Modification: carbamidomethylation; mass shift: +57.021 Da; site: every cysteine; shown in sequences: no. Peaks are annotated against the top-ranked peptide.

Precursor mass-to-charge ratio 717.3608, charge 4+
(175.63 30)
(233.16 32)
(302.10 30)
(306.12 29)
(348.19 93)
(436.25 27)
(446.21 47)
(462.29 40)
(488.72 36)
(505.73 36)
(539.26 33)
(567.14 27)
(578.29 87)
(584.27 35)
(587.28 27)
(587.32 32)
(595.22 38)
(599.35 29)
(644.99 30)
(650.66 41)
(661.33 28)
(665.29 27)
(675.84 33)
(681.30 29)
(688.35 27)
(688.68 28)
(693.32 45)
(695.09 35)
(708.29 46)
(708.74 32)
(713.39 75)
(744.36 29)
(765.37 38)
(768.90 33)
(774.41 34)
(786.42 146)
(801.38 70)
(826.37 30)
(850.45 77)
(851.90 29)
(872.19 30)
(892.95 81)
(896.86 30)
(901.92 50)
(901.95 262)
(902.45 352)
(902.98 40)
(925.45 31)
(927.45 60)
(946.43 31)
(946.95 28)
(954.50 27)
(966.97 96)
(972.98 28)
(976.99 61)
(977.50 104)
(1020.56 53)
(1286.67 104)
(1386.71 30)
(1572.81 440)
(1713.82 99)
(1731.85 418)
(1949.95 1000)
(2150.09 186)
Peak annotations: {"y_4": 462.29, "y_5 +H": 599.35, "y_6 +N": 713.39, "y_7 +H": 850.45, "y_9 +GL": 1020.56, "y_11 +HE": 1286.67, "y_14(2+) +SVV": 786.42, "y_15 +C": 1731.85, "y_16(2+) +A": 901.95, "y_17 +F": 1949.95, "y_17(3+)": 650.66, "y_18(3+) +L": 688.35, "y_19 +S": 2150.09, "y_6-18(2+)": 348.19, "y_15-18": 1713.82, "y_16-18(2+)": 892.95, "y_17-17(2+)": 966.97, "y_16(2+)+i": 902.45}
Best candidate: STWERGSLFACSVVHEGLHNHLTTK 90%
Mods: only the fixed ones; Theoretical neutral mass: 2865.3980 Da; Observed mass: 2865.414 Da; Residues whose order the peaks leave open: S1-G6, S12-V14, H15-E16, G17-L18, L22-K25

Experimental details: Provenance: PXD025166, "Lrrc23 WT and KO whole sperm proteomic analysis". The analysed material came from Mus musculus. Recorded for this sample: material: sperm; genotype: Lrrc23 knockout; extract: urea lysate, trypsin digest. The protease here was trypsin. The measurements were made on timsTOF Pro.